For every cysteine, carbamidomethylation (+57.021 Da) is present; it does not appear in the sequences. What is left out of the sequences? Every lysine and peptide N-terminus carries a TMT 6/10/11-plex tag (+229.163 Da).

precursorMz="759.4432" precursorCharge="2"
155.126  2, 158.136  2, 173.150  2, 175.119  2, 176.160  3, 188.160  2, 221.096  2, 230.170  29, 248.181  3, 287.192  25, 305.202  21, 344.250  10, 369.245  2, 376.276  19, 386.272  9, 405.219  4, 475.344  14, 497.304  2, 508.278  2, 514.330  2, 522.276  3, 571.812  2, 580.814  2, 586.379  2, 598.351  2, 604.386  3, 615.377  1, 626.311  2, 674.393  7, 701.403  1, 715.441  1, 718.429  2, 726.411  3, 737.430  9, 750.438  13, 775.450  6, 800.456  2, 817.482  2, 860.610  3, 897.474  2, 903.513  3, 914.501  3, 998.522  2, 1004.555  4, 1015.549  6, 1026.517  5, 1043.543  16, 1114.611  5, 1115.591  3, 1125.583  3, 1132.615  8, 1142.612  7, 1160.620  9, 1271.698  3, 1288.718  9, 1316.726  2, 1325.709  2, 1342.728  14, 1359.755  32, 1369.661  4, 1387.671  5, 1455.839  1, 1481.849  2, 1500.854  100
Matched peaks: 230.170 [tag ion]; 376.276 [y(1)]; 386.272 [b(1)]; 475.344 [y(2)]; 497.304 [b(2)-NH3]; 514.330 [b(2)]; 522.276 [b(7)^2]; 571.812 [b(8)^2]; 586.379 [y(3)-H2O]; 598.351 [b(3)-NH3]; 604.386 [y(3)]; 615.377 [b(3)]; 701.403 [y(4)-NH3]; 718.429 [y(4)]; 726.411 [b(4)-NH3]; 750.438 [precursor-H2O^2]; 775.450 [y(5)]; 800.456 [b(5)]; 897.474 [b(6)-NH3]; 903.513 [y(6)]; 914.501 [b(6)]; 1004.555 [y(7)]; 1015.549 [a(7)]; 1026.517 [b(7)-NH3]; 1043.543 [b(7)]; 1114.611 [y(8)-H2O]; 1115.591 [y(8)-NH3]; 1125.583 [b(8)-NH3]; 1132.615 [y(8)]; 1142.612 [b(8)]
Matches:
- RQTQGNEVK	firm
Chemical formula: C58[13C]8H114N18[15N]2O20 | Calculated monoisotopic mass: 1516.8727 Da | Error: -0.6 ppm | Neutral mass: 1516.872 Da

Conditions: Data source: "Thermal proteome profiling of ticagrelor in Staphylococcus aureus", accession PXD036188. Source organism: Staphylococcus aureus. Sample details: tmt mix: ticagrelor doses and temperatures (2D thermal proteome profiling). The proteins were cleaved with trypsin. Measured on Q Exactive.